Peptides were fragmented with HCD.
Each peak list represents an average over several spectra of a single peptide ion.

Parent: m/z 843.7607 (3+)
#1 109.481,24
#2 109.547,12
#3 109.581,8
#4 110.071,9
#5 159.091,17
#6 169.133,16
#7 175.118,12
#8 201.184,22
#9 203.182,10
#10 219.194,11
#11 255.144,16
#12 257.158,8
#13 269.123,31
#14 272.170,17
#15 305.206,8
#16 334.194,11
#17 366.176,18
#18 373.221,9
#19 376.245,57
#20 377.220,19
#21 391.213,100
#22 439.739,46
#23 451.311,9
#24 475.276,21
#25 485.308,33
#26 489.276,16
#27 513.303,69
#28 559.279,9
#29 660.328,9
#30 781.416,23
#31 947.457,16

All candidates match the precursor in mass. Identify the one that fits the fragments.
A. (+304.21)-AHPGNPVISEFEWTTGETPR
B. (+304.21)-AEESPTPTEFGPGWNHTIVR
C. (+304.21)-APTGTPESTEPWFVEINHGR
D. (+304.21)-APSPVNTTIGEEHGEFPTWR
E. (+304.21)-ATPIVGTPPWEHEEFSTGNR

(A)
Tally of matched b and y ions: 14 for A, 2 for B, 2 for C, 3 for D and 2 for E.

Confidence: firm, 99%
Fragment assignments: y1 175.118 | y2 272.170 | y3 373.221 | y5 559.279 | y6 660.328 | y8 947.457 | b1 376.245 | b2 513.303 | b2^2+ 257.158 | b4^2+ 334.194 | b5 781.416 | b5^2+ 391.213 | b6^2+ 439.739 | b7^2+ 489.276 | y2-17 255.144 | a2 485.308 | internal PGN 269.123 | internal PGNP 366.176 | Imm-H 110.071 | Imm-W 159.091